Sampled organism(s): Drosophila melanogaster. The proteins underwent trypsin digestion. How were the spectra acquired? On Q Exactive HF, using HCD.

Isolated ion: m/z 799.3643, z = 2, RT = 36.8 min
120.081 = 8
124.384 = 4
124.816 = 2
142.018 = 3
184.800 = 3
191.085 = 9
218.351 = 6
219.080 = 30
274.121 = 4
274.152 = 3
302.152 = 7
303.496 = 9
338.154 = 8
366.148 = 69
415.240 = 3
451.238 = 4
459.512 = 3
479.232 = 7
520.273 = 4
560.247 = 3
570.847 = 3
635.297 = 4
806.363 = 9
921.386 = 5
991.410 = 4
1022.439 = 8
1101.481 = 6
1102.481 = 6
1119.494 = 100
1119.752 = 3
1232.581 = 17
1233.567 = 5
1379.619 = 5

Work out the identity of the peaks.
{"y5": 520.273, "y6": 635.297, "y8": 806.363, "y9": 921.386, "y10": 1022.439, "y11": 1119.494, "y11 2+": 560.247, "y12": 1232.581, "b2": 219.080, "b3": 366.148, "b4": 479.232, "y11-H2O": 1101.481, "b3-CH4SO": 302.152, "a2": 191.085, "a3": 338.154, "a4": 451.238, "Imm-F": 120.081, "y11-H2O isotope": 1102.481}

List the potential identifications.
M(ox)AFLPTDGNDAQSSK, very strong

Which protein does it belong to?
26S proteasome non-ATPase regulatory subunit 8 (Rpn12, Q9V436), residues 39 to 53.

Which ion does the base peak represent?
The ion observed at m/z 1119.494 is y11. It represents the last 11 residues (PTDGNDAQSSK), charge 1+.

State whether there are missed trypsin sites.
No missed cleavages.